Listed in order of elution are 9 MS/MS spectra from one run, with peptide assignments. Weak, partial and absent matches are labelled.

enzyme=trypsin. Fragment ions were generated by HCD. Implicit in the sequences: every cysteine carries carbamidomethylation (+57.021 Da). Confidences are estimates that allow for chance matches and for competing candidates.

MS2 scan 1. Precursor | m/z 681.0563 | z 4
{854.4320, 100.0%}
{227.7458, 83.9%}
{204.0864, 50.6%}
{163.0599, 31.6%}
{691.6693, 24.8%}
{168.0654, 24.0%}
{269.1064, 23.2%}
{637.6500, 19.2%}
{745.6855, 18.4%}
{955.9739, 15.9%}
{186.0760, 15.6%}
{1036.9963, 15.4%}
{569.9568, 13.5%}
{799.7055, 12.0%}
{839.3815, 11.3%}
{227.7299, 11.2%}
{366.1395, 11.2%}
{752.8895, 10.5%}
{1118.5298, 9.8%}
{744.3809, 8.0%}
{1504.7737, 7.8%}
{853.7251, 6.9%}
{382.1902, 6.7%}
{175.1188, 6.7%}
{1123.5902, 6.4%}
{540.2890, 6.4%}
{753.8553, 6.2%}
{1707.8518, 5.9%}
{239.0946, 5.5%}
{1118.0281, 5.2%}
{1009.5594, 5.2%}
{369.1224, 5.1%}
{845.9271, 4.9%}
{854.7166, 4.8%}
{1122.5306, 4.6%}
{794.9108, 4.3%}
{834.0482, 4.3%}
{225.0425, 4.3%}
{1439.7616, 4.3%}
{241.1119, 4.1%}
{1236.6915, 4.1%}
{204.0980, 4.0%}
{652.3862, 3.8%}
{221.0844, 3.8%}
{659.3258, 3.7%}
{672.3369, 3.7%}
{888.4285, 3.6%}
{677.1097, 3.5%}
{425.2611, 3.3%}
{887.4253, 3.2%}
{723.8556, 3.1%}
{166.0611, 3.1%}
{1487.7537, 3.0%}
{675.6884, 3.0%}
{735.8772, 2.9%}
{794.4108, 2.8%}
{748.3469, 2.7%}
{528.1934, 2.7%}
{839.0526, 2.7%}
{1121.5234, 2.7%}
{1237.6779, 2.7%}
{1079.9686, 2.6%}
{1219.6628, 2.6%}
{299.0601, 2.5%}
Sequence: MHLN(HexNAc2Hex5)GSNVQVLHR
Conf.: good, 90%
Mass error: +0.1 ppm
Order not fixed by the main ion series: M1-H2, G5-V8, Q9-V10, L11-H12
Peak identities: y1 at 175.12; y3 at 425.26; y5 at 652.39; y9 at 1009.56; y10 at 1123.59; y11 at 1236.69; b2 at 269.11; b3 at 382.19; y11-NH3 at 1219.66; a2 at 241.11; HexNAc-2H2O oxonium at 168.07; HexNAc-H2O oxonium at 186.08; HexNAc oxonium at 204.09; HexHexNAc oxonium at 366.14; Hex2HexNAc oxonium at 528.19; Y1+++ at 569.96; Y2+++ at 637.65; Y3+++ at 691.67; Y4+++ at 745.69; Y0++ at 752.89; Y5+++ at 799.71; Y1++ at 854.43; Y2++ at 955.97; Y3++ at 1037.00; Y4++ at 1118.03; Y0 at 1504.77; Y1 at 1707.85; Y4++ isotope at 1118.53

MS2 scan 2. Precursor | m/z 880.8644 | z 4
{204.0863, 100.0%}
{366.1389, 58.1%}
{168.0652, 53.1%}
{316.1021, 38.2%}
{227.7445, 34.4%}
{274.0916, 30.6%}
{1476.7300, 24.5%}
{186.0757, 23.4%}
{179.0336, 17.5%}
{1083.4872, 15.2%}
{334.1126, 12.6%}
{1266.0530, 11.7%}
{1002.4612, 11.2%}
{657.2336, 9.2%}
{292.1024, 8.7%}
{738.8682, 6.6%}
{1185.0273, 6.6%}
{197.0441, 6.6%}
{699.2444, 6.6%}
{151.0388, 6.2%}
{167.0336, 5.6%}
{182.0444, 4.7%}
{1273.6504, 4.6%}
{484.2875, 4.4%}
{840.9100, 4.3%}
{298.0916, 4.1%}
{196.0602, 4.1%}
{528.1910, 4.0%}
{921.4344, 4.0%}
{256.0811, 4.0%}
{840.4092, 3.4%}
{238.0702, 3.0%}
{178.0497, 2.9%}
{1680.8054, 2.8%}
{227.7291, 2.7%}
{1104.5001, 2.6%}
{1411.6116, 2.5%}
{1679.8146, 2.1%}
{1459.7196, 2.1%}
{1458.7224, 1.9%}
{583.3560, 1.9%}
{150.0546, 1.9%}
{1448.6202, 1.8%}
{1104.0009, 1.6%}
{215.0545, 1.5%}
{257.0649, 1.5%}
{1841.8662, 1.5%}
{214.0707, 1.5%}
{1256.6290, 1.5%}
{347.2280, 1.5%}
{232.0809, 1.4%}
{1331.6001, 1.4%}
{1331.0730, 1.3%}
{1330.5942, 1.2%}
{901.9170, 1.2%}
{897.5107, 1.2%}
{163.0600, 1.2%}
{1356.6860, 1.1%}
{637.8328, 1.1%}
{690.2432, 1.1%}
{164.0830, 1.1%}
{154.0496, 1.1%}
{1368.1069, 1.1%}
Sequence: FN(HexNAc5Hex4NeuAc2)DTNVVHTVK with an M+1 precursor
Conf.: good, 90%
Order not fixed by the main ion series: F1-D3, T4-V6, T9-K11
Peak identities: y3 at 347.23; y4 at 484.29; y5 at 583.36; y8 at 897.51; HexNAc-2H2O oxonium at 168.07; HexNAc-H2O oxonium at 186.08; HexNAc oxonium at 204.09; NeuAc-H2O oxonium at 274.09; NeuAc oxonium at 292.10; HexHexNAc oxonium at 366.14; Hex2HexNAc oxonium at 528.19; HexHexNAcNeuAc oxonium at 657.23; Y1++ at 738.87; Y2++ at 840.41; Y3++ at 921.43; Y4++ at 1002.46; Y5++ at 1083.49; Y0 at 1273.65; Y1 at 1476.73; Y2 at 1679.81; Y3 at 1841.87; Y2++ isotope at 840.91; Y2 isotope at 1680.81

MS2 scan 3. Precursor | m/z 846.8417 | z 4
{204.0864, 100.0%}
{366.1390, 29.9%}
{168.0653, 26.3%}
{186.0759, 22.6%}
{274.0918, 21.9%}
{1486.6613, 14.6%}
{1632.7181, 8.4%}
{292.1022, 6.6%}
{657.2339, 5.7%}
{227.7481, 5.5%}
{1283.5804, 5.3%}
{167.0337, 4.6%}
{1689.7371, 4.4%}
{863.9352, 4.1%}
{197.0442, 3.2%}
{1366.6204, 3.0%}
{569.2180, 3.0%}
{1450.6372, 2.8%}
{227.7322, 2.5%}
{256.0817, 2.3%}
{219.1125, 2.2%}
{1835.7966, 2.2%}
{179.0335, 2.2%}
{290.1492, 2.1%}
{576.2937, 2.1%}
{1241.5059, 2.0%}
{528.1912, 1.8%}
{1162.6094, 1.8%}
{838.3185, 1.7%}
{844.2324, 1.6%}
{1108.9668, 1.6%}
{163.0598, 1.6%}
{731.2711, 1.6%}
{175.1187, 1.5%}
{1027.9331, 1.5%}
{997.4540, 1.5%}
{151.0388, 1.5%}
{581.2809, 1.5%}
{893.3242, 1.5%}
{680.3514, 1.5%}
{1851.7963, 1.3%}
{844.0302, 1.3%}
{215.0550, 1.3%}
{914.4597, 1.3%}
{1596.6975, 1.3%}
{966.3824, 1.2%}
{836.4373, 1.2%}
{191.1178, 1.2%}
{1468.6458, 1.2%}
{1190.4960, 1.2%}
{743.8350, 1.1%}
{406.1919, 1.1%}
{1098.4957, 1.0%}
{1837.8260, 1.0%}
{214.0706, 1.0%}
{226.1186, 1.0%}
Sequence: N(HexNAc5Hex4Fuc1NeuAc1)ATGMEVGWYR
Conf.: good, 90%
Mass error: -0.1 ppm
Order not fixed by the main ion series: N1-A2, G4-E6, G8-Y10
Peak identities: y1 at 175.12; y4 at 581.28; y5 at 680.35; y8 at 997.45; y9 at 1098.50; HexNAc-2H2O oxonium at 168.07; HexNAc-H2O oxonium at 186.08; HexNAc oxonium at 204.09; NeuAc-H2O oxonium at 274.09; NeuAc oxonium at 292.10; HexHexNAc oxonium at 366.14; Hex2HexNAc oxonium at 528.19; HexHexNAcNeuAc oxonium at 657.23; Y1++ at 743.84; Y0 at 1283.58; Y1 at 1486.66; Y1+Fuc at 1632.72; Y2 at 1689.74; Y2+Fuc at 1835.80; Y3 at 1851.80

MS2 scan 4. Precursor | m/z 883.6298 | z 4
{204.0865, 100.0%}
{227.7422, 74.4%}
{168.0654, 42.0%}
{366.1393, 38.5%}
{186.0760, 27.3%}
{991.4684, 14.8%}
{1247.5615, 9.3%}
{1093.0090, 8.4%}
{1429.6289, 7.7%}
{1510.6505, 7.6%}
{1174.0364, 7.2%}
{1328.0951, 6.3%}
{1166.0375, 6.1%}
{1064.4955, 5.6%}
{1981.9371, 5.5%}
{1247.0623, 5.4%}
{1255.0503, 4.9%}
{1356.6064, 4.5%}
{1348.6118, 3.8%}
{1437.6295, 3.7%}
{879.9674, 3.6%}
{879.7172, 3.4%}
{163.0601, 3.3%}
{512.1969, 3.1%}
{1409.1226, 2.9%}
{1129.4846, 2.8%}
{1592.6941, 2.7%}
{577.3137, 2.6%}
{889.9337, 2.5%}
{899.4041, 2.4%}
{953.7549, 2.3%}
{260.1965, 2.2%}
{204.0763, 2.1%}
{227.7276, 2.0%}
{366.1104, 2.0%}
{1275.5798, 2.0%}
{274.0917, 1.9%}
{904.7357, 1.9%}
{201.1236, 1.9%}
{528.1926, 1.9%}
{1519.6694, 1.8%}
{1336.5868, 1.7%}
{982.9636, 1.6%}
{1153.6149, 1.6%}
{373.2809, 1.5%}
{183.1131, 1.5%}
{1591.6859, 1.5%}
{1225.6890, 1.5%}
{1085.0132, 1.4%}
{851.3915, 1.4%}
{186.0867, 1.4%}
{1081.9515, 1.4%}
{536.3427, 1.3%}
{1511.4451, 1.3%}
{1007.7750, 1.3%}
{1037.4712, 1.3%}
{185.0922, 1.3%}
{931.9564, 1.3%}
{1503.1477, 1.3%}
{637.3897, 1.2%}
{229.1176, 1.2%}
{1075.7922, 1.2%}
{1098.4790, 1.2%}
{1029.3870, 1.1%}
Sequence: WSCDHTQNITYLLK plus an N-glycan near 1753 Da; its composition is open
Conf.: good, 90%
Peak identities: y2 at 260.20; y3 at 373.28; y4 at 536.34; y5 at 637.39; b8 at 1029.39; b12 at 1519.67; HexNAc-2H2O oxonium at 168.07; HexNAc-H2O oxonium at 186.08; HexNAc oxonium at 204.09; HexHexNAc oxonium at 366.14; HexHexNAcFuc oxonium at 512.20; Hex2HexNAc oxonium at 528.19; Y0++ at 889.93; Y1++ at 991.47; Y1+Fuc++ at 1064.50; Y2++ at 1093.01; Y2+Fuc++ at 1166.04; Y3++ at 1174.04; Y4++ at 1255.05; Y1 at 1981.94

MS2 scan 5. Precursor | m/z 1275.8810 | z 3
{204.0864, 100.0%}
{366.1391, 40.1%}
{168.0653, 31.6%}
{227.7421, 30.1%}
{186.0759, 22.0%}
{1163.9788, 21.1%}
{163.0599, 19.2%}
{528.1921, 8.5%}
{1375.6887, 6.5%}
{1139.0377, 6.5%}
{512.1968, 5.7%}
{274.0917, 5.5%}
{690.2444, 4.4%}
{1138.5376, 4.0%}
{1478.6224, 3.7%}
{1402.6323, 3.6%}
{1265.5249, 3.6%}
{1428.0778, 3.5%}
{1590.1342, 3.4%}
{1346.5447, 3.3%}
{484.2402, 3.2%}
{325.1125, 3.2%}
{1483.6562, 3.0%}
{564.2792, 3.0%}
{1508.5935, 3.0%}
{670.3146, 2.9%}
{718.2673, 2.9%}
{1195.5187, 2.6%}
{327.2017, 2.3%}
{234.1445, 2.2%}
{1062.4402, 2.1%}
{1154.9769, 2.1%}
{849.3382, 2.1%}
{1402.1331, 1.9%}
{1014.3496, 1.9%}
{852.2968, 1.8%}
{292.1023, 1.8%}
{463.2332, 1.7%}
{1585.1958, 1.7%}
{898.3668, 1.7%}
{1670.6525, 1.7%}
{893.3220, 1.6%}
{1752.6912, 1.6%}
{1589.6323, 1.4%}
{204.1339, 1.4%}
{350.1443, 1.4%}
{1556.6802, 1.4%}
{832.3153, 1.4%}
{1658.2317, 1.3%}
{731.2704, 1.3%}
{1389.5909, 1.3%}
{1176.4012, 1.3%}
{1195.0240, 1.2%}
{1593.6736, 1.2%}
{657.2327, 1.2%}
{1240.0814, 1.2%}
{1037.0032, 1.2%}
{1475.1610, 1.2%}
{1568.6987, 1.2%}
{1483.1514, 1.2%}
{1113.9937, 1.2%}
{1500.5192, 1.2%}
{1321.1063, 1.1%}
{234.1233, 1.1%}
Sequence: VINFYAGANQSMNVTCVGK plus an N-glycan near 1753 Da; its composition is open
Conf.: good, 90%
Peak identities: y2 at 204.13; y4 at 463.23; y5 at 564.28; b3 at 327.20; HexNAc-2H2O oxonium at 168.07; HexNAc-H2O oxonium at 186.08; HexNAc oxonium at 204.09; HexHexNAc oxonium at 366.14; HexHexNAcFuc oxonium at 512.20; Hex2HexNAc oxonium at 528.19; Y0++ at 1037.00; Y1++ at 1138.54; Y2++ at 1240.08; Y3++ at 1321.11; Y4++ at 1402.13; Y5++ at 1483.15; Y1++ isotope at 1139.04; Y4++ isotope at 1402.63; Y5++ isotope at 1483.66

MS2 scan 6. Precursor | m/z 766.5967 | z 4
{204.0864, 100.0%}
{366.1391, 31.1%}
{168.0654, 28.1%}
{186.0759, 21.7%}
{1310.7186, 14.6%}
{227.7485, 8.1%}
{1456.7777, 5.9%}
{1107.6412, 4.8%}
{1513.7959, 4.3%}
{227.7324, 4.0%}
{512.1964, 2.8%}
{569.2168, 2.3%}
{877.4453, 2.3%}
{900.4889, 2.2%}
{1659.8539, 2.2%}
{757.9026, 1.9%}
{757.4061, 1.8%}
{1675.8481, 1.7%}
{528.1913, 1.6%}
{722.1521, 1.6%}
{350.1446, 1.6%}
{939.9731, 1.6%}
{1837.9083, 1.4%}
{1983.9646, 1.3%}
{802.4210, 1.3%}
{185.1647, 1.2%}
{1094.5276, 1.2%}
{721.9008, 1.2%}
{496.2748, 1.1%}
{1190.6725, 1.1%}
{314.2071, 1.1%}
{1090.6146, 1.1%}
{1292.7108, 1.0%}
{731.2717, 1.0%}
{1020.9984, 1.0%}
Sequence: VLTLANFTTK carrying about 1956 Da of N-glycan of unsettled composition
Conf.: good, 90%
Peak identities: y4 at 496.27; b3 at 314.21; a2 at 185.16; HexNAc-2H2O oxonium at 168.07; HexNAc-H2O oxonium at 186.08; HexNAc oxonium at 204.09; HexHexNAc oxonium at 366.14; HexHexNAcFuc oxonium at 512.20; Hex2HexNAc oxonium at 528.19; Y2++ at 757.41; Y0 at 1107.64; Y1 at 1310.72; Y1+Fuc at 1456.78; Y2 at 1513.80; Y2+Fuc at 1659.85; Y3 at 1675.85; Y4 at 1837.91; Y2++ isotope at 757.90

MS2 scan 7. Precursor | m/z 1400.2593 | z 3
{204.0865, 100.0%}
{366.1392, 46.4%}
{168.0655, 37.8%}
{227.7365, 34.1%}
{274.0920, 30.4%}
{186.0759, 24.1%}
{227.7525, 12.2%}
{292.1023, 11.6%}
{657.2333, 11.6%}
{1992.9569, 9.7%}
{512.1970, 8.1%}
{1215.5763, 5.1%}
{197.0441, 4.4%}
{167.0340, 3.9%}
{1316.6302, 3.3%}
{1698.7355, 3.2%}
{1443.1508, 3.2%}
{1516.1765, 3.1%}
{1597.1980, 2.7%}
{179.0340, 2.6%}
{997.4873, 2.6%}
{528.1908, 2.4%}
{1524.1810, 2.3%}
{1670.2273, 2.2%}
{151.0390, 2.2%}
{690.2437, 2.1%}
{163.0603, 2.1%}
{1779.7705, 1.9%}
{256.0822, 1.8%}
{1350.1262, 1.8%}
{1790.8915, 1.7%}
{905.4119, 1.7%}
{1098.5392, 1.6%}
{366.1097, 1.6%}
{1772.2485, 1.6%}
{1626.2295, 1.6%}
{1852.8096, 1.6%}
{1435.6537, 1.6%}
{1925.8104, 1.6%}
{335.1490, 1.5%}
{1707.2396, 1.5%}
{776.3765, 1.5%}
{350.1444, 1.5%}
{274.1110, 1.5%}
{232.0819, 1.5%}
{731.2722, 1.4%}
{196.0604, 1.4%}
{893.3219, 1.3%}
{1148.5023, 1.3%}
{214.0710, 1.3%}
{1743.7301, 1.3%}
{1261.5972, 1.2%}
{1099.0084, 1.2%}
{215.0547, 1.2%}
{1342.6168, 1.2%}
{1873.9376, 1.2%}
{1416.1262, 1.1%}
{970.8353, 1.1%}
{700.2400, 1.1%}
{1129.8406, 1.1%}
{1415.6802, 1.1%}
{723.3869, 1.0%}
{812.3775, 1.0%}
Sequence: FLNVTPNVEVNVECR, glycosylated (about 2409 Da of glycan, composition uncertain)
Conf.: good, 90%
Peak identities: y2 at 335.15; y6 at 776.38; y7 at 905.41; y10 at 1215.58; y11 at 1316.63; y12 at 1415.68; b9-NH3 at 997.49; HexNAc-2H2O oxonium at 168.07; HexNAc-H2O oxonium at 186.08; HexNAc oxonium at 204.09; NeuAc-H2O oxonium at 274.09; NeuAc oxonium at 292.10; HexHexNAc oxonium at 366.14; HexHexNAcFuc oxonium at 512.20; Hex2HexNAc oxonium at 528.19; HexHexNAcNeuAc oxonium at 657.23; Y2++ at 1098.54; Y1 at 1992.96

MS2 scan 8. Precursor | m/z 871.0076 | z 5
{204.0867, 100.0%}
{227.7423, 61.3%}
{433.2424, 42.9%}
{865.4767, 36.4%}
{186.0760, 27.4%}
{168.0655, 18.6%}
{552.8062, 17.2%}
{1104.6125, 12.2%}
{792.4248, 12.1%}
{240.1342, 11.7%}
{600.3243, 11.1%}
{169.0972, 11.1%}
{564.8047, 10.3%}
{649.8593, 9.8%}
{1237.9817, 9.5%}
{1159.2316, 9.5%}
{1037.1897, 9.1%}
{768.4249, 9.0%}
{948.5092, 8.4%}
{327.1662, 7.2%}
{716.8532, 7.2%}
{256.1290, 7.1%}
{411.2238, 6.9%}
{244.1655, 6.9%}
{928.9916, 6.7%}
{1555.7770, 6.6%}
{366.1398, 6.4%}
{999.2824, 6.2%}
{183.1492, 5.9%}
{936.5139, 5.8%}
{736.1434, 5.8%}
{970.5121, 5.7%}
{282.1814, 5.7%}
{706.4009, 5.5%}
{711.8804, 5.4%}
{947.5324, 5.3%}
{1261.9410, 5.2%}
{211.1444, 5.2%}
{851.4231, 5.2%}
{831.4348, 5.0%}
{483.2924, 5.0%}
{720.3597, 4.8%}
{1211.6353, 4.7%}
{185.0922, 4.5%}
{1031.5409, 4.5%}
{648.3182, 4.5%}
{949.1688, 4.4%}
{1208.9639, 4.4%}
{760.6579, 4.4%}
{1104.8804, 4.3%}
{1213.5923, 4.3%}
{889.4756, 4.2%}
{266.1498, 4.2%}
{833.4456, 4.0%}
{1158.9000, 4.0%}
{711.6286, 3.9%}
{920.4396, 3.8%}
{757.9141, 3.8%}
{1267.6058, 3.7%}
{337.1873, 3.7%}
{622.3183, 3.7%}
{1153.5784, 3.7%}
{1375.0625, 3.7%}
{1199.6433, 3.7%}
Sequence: no confident match

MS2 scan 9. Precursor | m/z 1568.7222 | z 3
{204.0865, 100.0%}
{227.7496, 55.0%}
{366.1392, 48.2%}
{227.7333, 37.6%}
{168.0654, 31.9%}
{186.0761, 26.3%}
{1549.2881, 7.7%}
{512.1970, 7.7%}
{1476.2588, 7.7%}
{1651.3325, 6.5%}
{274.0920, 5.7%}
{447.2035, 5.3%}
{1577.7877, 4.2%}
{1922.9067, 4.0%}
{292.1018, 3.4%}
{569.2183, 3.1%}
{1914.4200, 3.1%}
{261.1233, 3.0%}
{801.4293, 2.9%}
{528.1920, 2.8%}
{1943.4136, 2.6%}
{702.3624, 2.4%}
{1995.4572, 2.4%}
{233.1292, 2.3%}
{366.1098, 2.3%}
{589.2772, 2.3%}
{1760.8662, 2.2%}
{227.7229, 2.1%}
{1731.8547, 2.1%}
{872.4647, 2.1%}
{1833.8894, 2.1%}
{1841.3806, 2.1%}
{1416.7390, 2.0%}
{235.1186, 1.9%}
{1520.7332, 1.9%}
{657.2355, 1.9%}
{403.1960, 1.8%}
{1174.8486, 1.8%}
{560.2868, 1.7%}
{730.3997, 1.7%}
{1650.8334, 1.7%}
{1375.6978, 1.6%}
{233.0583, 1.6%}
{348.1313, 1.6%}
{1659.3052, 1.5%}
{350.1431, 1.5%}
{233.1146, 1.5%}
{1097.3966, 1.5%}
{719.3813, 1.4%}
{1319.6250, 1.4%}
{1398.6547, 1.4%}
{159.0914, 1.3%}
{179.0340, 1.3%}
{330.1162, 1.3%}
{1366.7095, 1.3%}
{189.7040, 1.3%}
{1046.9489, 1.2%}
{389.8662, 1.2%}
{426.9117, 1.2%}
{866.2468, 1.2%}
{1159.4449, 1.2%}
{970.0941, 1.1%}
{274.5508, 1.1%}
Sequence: AAPYWIVAPHNLVLSPGENGTLICR carrying about 1956 Da of N-glycan of unsettled composition
Conf.: good, 90%
Peak identities: y6 at 719.38; b4 at 403.20; b5 at 589.28; b6 at 702.36; b7 at 801.43; b8 at 872.46; HexNAc-2H2O oxonium at 168.07; HexNAc-H2O oxonium at 186.08; HexNAc oxonium at 204.09; HexHexNAc oxonium at 366.14; HexHexNAcFuc oxonium at 512.20; Hex2HexNAc oxonium at 528.19; Y1++ at 1476.26; Y1+Fuc++ at 1549.29; Y2++ at 1577.79; Y2+Fuc++ at 1650.83; internal PY-CO at 233.13; internal PH at 235.12; internal PY at 261.12; internal PYW at 447.20; internal PYWI at 560.29; imm(W) at 159.09; Y2+Fuc++ isotope at 1651.33